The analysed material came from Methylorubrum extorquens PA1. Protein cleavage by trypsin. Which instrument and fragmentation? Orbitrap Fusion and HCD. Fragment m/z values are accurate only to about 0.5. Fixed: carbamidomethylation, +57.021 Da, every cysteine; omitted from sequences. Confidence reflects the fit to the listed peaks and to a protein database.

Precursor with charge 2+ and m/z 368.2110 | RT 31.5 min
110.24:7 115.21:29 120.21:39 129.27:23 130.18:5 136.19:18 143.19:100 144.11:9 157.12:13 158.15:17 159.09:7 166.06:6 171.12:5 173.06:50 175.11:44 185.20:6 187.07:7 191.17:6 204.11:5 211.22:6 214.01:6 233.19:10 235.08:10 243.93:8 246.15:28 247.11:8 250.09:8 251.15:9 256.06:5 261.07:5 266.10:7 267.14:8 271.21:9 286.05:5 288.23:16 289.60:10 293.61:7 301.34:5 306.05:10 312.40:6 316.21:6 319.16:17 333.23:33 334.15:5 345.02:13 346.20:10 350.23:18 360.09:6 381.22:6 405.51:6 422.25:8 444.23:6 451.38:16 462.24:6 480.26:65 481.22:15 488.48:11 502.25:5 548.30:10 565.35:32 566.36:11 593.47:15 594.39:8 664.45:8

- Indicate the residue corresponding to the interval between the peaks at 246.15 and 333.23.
  The two peaks differ by 87.08; this matches serine (S), residue mass 87.03.

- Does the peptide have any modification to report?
  No modifications to list.

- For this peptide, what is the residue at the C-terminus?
  Arginine, symbol R.

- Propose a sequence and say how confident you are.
  AALFSAR (prob. 0.99)

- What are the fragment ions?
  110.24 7 ?
115.21 29 ?
120.21 39 Imm-F
129.27 23 ?
130.18 5 ?
136.19 18 ?
143.19 100 b2
144.11 9 ?
157.12 13 y1-H2O
158.15 17 y1-NH3
159.09 7 ?
166.06 6 ?
171.12 5 ?
173.06 50 ?
175.11 44 y1
185.20 6 ?
187.07 7 ?
191.17 6 ?
204.11 5 ?
211.22 6 ?
214.01 6 ?
233.19 10 ?
235.08 10 ?
243.93 8 ?
246.15 28 y2
247.11 8 ?
250.09 8 ?
251.15 9 ?
256.06 5 ?
261.07 5 ?
266.10 7 ?
267.14 8 ?
271.21 9 ?
286.05 5 ?
288.23 16 ?
289.60 10 ?
293.61 7 ?
301.34 5 ?
306.05 10 ?
312.40 6 ?
316.21 6 y3-NH3
319.16 17 ?
333.23 33 y3
334.15 5 ?
345.02 13 ?
346.20 10 ?
350.23 18 ?
360.09 6 ?
381.22 6 ?
405.51 6 ?
422.25 8 ?
444.23 6 ?
451.38 16 ?
462.24 6 ?
480.26 65 y4
481.22 15 y4 M+1
488.48 11 ?
502.25 5 ?
548.30 10 ?
565.35 32 ?
566.36 11 ?
593.47 15 y5
594.39 8 y5 M+1
664.45 8 y6

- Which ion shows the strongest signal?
  The signal at m/z 143.19 corresponds to b2, namely the first 2 residues (AA), charge 1+.

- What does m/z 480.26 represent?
  m/z 480.26 = y4; the last 4 residues (FSAR), charge 1+.

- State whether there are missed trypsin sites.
  Missed sites: 0.

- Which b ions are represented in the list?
  b2.